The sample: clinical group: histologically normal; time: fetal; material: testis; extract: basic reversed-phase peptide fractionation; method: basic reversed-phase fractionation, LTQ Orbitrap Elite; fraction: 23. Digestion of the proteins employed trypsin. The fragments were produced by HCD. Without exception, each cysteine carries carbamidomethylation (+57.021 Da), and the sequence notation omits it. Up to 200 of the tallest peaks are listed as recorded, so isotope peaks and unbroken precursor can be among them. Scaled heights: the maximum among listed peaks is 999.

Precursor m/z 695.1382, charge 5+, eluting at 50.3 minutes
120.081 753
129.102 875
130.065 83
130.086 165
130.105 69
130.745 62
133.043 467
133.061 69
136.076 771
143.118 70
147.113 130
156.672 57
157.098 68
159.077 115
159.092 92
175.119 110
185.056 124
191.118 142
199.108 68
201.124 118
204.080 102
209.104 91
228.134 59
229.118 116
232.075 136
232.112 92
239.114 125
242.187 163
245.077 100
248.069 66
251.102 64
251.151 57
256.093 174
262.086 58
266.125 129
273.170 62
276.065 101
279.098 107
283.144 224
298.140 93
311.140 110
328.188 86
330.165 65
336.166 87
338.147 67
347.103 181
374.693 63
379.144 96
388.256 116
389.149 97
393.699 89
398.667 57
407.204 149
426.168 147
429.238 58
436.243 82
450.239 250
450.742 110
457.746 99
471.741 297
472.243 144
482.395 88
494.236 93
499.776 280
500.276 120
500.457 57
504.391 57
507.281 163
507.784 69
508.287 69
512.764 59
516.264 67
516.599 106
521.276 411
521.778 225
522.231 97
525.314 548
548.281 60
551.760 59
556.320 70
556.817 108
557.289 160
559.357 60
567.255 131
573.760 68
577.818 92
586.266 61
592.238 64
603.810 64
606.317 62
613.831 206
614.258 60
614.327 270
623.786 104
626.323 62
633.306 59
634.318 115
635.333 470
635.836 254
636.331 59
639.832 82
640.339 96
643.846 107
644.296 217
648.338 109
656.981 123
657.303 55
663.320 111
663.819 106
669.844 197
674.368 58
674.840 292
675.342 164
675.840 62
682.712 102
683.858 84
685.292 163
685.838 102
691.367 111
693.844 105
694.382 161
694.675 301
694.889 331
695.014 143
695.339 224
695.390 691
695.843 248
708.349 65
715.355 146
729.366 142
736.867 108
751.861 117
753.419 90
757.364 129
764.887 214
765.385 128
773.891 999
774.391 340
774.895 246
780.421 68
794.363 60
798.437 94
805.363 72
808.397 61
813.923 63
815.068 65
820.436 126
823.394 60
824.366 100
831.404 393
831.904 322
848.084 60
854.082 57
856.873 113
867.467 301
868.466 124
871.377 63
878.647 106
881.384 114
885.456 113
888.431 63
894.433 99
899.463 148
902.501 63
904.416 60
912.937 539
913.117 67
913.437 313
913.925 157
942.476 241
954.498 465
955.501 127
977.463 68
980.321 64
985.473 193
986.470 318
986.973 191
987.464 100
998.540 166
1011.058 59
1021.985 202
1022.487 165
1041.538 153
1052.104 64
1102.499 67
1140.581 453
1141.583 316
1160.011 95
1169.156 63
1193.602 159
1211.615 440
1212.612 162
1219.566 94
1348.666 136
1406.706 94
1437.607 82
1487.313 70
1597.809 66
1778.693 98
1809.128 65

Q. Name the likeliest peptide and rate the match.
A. (carb)-LKYQHTGAVLDCAFYDPTHAWSGGLDHQLK - 99%

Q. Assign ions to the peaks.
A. y1 at 147.113, y3 at 388.256, y4 at 525.314, y5 at 640.339, y6 at 753.419, y8 at 867.467, y9 at 954.498, y10 at 1140.581, y11 at 1211.615, y11++ at 606.317, y12 at 1348.666, y12++ at 674.840, y14++ at 773.891, y14+++ at 516.264, y15++ at 831.404, y16++ at 912.937, y17++ at 986.470, y18++ at 1021.985, b1 at 157.098, b8 at 942.476, b8++ at 471.741, b9 at 1041.538, b9++ at 521.276, b10++ at 577.818, b11++ at 635.333, y1-NH3 at 130.086, y2-H2O at 242.187, y11-H2O at 1193.602, y14-H2O++ at 764.887, y16-NH3++ at 904.416, y17-H2O++ at 977.463, b9-NH3++ at 512.764, b11-H2O++ at 626.323, a1 at 129.102, internal TG at 159.077, internal PT at 199.108, internal LD-CO at 201.124, internal CA-CO at 204.080, internal HA at 209.104, internal GAV at 228.134, internal LD at 229.118, internal CA at 232.075, internal HT at 239.114, internal DC-CO at 248.069, internal YD-CO at 251.102, internal QH at 266.125, internal DC at 276.065, internal YD at 279.098, internal FY-CO at 283.144, internal FY at 311.140, internal VLD at 328.188, internal PTH at 336.166, internal DCA at 347.103, internal CAF at 379.144, internal LDC at 389.149, internal PTHA at 407.204, internal FYD at 426.168, internal LDHQ at 494.236, imm(F) at 120.081, imm(C(cam)) at 133.043, imm(Y) at 136.076, imm(W) at 159.092, a1 M+1 at 130.105, b8++ M+1 at 472.243, y14+++ M+1 at 516.599, b9++ M+1 at 521.778, b11++ M+1 at 635.836, y12++ M+1 at 675.342, y12++ M+2 at 675.840, y14-H2O++ M+1 at 765.385, y14++ M+1 at 774.391, y14++ M+2 at 774.895, y15++ M+1 at 831.904, y8 M+1 at 868.466, y16++ M+1 at 913.437, y9 M+1 at 955.501, y17++ M+1 at 986.973, y18++ M+1 at 1022.487, y10 M+1 at 1141.583, y11 M+1 at 1212.612

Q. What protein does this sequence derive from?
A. Mitotic checkpoint protein BUB3 (BUB3, O43684), residues 51 to 80.

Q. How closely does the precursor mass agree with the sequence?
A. The expected m/z is 695.1366, making the error +2.3 ppm.

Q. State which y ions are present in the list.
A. y1, y3, y4, y5, y6, y8, y9, y10, y11, y12, y14, y15, y16, y17 and y18.